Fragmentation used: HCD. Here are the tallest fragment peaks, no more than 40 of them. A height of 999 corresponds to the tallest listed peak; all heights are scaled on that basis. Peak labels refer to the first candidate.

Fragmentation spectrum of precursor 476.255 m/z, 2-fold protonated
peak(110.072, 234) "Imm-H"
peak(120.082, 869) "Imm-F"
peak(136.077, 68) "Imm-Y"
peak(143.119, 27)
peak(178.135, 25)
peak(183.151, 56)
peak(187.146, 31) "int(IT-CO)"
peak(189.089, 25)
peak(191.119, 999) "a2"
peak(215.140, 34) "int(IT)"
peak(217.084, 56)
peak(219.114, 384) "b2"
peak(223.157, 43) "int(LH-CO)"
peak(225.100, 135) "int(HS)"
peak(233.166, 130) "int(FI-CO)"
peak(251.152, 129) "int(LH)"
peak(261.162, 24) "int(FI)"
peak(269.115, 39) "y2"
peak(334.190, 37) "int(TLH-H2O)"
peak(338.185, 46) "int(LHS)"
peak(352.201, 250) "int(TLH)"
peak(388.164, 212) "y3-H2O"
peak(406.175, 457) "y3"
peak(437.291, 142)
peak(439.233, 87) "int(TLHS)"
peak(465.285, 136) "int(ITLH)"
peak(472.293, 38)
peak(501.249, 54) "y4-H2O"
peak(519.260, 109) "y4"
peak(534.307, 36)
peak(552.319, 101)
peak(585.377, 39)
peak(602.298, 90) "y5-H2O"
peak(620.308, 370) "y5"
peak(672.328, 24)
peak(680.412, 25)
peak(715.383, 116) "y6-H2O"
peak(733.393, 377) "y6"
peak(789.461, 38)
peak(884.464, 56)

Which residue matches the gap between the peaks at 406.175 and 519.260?
They sit 113.085 apart, and that matches leucine or isoleucine (L/I) (residue mass 113.084).

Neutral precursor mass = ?
The value is 950.495 Da, the product of (m/z − 1.00728) and 2.

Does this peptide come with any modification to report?
None.

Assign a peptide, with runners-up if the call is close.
{"AFITLHSY": "confident, 99%"}

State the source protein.
Carboxypeptidase A2 (CPA2, P48052), residues 301 to 308.

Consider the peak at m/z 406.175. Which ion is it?
That peak, m/z 406.175, is y3: the last 3 residues (HSY), charge 1+.

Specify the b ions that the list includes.
b2.

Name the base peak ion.
It is a2 at m/z 191.119: the first 2 residues (AF), charge 1+, minus CO.